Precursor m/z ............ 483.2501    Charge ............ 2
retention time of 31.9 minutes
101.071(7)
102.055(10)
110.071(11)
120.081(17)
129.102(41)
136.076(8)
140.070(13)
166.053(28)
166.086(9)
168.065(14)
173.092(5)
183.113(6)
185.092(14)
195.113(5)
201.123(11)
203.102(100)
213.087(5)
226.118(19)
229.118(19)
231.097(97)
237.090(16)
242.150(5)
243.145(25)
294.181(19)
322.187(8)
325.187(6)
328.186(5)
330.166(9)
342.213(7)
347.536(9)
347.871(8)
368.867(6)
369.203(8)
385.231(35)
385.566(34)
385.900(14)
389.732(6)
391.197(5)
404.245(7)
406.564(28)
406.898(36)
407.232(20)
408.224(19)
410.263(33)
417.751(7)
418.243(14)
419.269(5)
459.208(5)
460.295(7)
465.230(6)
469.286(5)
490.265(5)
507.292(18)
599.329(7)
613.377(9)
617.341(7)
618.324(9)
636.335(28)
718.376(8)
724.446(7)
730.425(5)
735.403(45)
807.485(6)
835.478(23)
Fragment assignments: 166.09 y1 | 294.18 y2 | 408.22 y3 | 507.29 y4 | 636.34 y5 | 735.40 y6 | 231.10 b2 | 330.17 b3 | 459.21 b4 | 391.20 y3-NH3 | 490.27 y4-NH3 | 618.32 y5-H2O | 718.38 y6-NH3 | 213.09 b2-H2O | 203.10 a2 | 328.19 internal VEV | 342.21 internal VNK | 102.06 imm. E | 120.08 imm. F
Candidate peptides:
#1 TEVEVNKF (confidence 0.99)
Modifications: none
Mass error: -0.9 ppm
Explained intensity: 41%
Source protein: Gephyrin (GPHN, Q9NQX3)
Residues the ladder does not order: T1-E2

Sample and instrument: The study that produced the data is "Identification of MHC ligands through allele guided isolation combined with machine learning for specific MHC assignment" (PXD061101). Organism of origin: Homo sapiens. W6/32 immunoprecipitation of MHC class I from CHAPS lysates, TFA elution, split onto C18 Sep-Pak with 5/20/35/50% ACN or sequential elution, C18 desalting; nanoLC (EASY-nLC 1200, C18-AQ, 44 min) on Orbitrap Exploris 480 / Q Exactive, DDA. Sample conditions: strain: LP-1; material: cell line MHC class I immunopeptides; extract: 50% acetonitrile C18 elution. Proteolytic digestion was not part of the sample preparation. Fragmentation method: HCD.